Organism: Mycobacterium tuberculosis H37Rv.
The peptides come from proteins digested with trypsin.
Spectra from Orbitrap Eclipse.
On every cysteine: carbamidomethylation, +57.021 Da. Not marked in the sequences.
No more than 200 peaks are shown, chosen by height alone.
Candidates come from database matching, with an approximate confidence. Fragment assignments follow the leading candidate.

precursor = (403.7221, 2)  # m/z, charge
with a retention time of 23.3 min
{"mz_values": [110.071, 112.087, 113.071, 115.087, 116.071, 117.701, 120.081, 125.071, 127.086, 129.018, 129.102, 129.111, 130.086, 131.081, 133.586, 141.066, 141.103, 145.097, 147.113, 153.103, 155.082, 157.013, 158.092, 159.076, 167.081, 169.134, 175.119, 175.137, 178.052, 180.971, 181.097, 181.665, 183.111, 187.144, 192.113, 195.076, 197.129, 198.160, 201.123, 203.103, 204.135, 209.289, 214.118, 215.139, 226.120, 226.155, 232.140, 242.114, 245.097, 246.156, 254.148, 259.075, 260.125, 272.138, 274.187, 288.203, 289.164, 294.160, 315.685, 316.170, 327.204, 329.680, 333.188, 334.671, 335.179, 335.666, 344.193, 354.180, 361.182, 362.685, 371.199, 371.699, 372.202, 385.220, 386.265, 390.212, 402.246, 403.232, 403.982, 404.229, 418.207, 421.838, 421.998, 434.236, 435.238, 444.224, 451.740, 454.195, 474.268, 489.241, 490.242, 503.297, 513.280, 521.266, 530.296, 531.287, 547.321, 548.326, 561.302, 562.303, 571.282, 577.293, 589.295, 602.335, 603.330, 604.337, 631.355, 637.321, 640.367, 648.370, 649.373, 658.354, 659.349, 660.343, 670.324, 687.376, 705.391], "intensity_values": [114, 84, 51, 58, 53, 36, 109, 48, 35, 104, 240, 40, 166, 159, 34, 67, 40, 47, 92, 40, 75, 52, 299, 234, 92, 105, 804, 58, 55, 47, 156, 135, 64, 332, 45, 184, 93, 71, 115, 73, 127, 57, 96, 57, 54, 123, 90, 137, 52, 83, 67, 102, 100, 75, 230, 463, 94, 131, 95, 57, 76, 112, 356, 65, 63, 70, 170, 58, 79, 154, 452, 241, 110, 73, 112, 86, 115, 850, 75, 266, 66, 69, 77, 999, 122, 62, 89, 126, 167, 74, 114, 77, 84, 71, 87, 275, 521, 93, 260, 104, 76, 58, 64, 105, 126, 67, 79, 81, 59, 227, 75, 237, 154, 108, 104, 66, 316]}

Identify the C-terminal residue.
R, that is, arginine.

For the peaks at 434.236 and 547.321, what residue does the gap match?
Gap of 113.085 observed, consistent with residue mass 113.084 for leucine or isoleucine (L/I).

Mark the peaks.
| m/z | ion |
|---|---|
| 112.087 | imm. R-NH3 |
| 131.081 | a2 |
| 141.066 | b2-H2O |
| 158.092 | y1-NH3 |
| 159.076 | b2 |
| 175.119 | y1 |
| 232.140 | y2 |
| 242.114 | b3-H2O |
| 260.125 | b3 |
| 315.685 | y6-H2O^2 |
| 316.170 | y6-NH3^2 |
| 333.188 | y3 |
| 344.193 | y7-H2O^2 |
| 434.236 | y4 |
| 435.238 | y4 M+1 |
| 530.296 | y5-NH3 |
| 547.321 | y5 |
| 548.326 | y5 M+1 |
| 648.370 | y6 |
| 649.373 | y6 M+1 |
| 687.376 | y7-H2O |
| 705.391 | y7 |

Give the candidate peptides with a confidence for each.
TGTLTTGR
Reliability: high, 99%

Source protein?
Copper-exporting P-type ATPase (ctpA, P9WPU1), residues 445 to 452.

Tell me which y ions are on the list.
y1, y2, y3, y4, y5, y6 and y7.